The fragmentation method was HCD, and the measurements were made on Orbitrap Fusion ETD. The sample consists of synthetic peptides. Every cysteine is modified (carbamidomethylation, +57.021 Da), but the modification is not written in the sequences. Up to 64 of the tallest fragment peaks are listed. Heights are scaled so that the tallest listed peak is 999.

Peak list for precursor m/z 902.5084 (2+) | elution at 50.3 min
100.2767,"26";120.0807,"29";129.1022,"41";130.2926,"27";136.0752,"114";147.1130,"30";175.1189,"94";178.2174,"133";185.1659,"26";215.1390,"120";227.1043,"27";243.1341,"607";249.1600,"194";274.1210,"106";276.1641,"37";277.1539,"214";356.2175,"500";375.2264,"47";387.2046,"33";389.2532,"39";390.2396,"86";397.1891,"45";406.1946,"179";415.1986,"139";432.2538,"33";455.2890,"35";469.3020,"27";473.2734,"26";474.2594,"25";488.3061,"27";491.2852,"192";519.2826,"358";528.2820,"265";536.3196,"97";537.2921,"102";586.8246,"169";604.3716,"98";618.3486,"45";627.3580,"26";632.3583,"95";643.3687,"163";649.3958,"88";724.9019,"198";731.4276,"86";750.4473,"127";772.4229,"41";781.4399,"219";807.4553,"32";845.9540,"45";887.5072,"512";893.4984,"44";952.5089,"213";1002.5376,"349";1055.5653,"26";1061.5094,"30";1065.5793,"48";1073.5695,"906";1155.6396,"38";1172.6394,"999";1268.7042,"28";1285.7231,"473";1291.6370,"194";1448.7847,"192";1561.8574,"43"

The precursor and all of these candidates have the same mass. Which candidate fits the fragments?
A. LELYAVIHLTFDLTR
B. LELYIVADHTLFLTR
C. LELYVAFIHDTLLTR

B, sequence LELYIVADHTLFLTR. b and y ions matched: 14 for A, 25 for B and 14 for C.

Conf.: 99%
Assignments: imm F (120.0807); imm Y (136.0752); y1 (175.1189); a2 (215.1390); b2 (243.1341); LY-CO internal (249.1600); y2 (276.1641); LY internal (277.1539); b3 (356.2175); y3 (389.2532); LYI internal (390.2396); ELY internal (406.1946); a4 (491.2852); b4 (519.2826); y9-H2O++ (528.2820); y4 (536.3196); y9++ (537.2921); y10++ (586.8246); a5 (604.3716); b5 (632.3583); y11++ (643.3687); y5 (649.3958); y12++ (724.9019); b6 (731.4276); y6 (750.4473); y13-H2O++ (772.4229); y13++ (781.4399); y14++ (845.9540); y7 (887.5072); precursor-H2O++ (893.4984); y8 (1002.5376); y9-H2O (1055.5653); y9 (1073.5695); y10 (1172.6394); b11 (1268.7042); y11 (1285.7231); y12 (1448.7847); y13 (1561.8574)